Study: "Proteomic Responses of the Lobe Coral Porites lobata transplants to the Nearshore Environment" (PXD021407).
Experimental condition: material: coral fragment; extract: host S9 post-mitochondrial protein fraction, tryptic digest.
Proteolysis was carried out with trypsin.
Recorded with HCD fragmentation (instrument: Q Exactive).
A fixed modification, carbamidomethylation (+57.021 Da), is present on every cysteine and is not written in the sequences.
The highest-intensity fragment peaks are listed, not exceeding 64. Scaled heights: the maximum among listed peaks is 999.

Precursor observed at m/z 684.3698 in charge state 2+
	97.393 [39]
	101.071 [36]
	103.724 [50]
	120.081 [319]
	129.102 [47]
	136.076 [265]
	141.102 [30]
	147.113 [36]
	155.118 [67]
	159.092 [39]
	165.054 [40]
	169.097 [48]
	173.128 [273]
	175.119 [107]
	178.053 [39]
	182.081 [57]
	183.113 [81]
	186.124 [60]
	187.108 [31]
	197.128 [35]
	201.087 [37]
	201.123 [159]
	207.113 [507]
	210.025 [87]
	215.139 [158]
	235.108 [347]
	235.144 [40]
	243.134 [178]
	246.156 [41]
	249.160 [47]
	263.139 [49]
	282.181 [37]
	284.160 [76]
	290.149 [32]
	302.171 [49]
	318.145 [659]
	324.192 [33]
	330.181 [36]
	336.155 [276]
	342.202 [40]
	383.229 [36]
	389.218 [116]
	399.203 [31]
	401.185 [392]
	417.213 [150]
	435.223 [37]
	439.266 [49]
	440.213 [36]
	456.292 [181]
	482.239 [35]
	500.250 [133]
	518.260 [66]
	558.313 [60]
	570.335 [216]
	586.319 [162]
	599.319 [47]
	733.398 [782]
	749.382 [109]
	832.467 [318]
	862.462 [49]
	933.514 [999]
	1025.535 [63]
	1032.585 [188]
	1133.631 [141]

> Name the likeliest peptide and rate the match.
SFTVTVYNPIAR (confidence 99%)

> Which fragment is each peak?
ion	m/z
imm(F)	120.081
imm(Y)	136.076
internal TV-CO	173.128
y1	175.119
internal TV-H2O	183.113
internal TV	201.123
a2	207.113
b2	235.108
internal VY-CO	235.144
y2	246.156
internal VY	263.139
internal PIA	282.181
internal TVT-H2O	284.160
internal TVT	302.171
b3-H2O	318.145
b3	336.155
b4-H2O	417.213
b4	435.223
y4-NH3	439.266
y4	456.292
b5-H2O	518.260
y10-H2O++	558.313
y5	570.335
y6	733.398
y7	832.467
y8	933.514
y9	1032.585
y10	1133.631
Likely co-fragmented peptide: ELVYLYPNIDK (2+), giving y1 147.113, b2 243.134, b3 342.202, y5 586.319, y6 749.382, y7 862.462, y8 1025.535